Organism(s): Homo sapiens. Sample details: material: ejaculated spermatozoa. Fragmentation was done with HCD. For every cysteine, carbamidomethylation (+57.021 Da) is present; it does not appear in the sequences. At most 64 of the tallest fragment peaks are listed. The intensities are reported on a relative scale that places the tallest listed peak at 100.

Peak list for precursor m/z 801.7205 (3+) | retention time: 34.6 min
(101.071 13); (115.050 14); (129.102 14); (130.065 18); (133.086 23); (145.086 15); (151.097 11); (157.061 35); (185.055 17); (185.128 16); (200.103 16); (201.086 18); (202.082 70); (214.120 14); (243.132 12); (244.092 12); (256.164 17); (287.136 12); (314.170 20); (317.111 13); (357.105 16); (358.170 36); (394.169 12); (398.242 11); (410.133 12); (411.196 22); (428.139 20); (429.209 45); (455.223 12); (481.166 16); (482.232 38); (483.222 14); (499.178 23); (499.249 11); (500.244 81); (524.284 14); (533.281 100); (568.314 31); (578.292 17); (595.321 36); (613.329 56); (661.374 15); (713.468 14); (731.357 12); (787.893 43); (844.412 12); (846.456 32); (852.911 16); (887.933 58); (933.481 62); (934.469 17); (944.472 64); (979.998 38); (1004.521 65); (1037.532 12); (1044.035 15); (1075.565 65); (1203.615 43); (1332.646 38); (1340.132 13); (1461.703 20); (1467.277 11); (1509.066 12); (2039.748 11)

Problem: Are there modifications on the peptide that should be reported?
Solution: The answer is no.

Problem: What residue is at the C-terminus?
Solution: R (arginine).

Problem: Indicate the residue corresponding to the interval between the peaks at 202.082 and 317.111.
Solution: The separation is 115.029, consistent with aspartate (D) at residue mass 115.027.

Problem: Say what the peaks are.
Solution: 101.071: imm. Q, 185.055: b2-NH3, 185.128: internal AL, 200.103: internal QA, 201.086: internal AE, 202.082: b2, 243.132: internal EL, 244.092: internal DGA, 256.164: internal AAL, 314.170: internal LAE, 317.111: b3, 357.105: b4-NH3, 358.170: internal QAAS, 428.139: b5-NH3, 499.178: b6-NH3, 533.281: y4, 661.374: y5, 731.357: y13 2+, 787.893: y14 2+, 846.456: y7, 887.933: y16 2+, 933.481: y8, 944.472: y17 2+, 979.998: y18 2+, 1004.521: y9, 1044.035: y20 2+, 1075.565: y10, 1203.615: y11, 1332.646: y12, 1461.703: y13

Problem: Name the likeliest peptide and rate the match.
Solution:
* SNDGAALAELEEQAASANKPNFR	confident, 99%